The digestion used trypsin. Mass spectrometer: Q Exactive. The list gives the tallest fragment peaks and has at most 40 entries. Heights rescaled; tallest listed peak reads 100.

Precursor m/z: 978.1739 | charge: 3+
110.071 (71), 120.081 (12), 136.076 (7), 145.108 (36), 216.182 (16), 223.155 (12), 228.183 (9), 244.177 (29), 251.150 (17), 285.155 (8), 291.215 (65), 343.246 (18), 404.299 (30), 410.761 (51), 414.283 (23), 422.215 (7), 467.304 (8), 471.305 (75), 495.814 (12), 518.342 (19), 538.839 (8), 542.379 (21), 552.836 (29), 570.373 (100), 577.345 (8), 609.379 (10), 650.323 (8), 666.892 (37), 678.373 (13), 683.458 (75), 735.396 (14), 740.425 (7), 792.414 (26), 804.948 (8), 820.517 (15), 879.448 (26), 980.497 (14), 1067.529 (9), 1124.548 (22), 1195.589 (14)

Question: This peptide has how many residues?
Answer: It has 26 residues.

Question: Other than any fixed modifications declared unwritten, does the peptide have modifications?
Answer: Yes, this peptide has an iTRAQ 4-plex tag on the N-terminus, carbamidomethylation on C23 and an iTRAQ 4-plex tag on K26.

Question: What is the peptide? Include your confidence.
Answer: (+144.10)-VVAGVLHLGNIDFEEAGSTSGGC(+57.02)NLK(+144.10), probability 99%

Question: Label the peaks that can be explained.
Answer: 291.215 = y1; 404.299 = y2; 518.342 = y3; 678.373 = y4; 735.396 = y5; 792.414 = y6; 879.448 = y7; 980.497 = y8; 1067.529 = y9; 1124.548 = y10; 1195.589 = y11; 244.177 = b1; 343.246 = b2; 414.283 = b3; 471.305 = b4; 570.373 = b5; 683.458 = b6; 820.517 = b7; 410.761 = b7^2+; 467.304 = b8^2+; 495.814 = b9^2+; 552.836 = b10^2+; 609.379 = b11^2+; 666.892 = b12^2+; 740.425 = b13^2+; 804.948 = b14^2+; 216.182 = a1; 542.379 = a5; 223.155 = int. LH-CO; 251.150 = int. LH; 285.155 = int. LGN; 422.215 = int. HLGN; 110.071 = H immonium; 120.081 = F immonium; 145.108 = intact tag

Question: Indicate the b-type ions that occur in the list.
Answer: b1, b2, b3, b4, b5, b6, b7, b8, b9, b10, b11, b12, b13 and b14.

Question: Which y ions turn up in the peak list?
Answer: y1, y2, y3, y4, y5, y6, y7, y8, y9, y10 and y11.

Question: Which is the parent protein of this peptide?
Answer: Unconventional myosin-VI (Myo6, Q64331), residues 340 to 365.

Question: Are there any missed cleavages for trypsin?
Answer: No site was missed.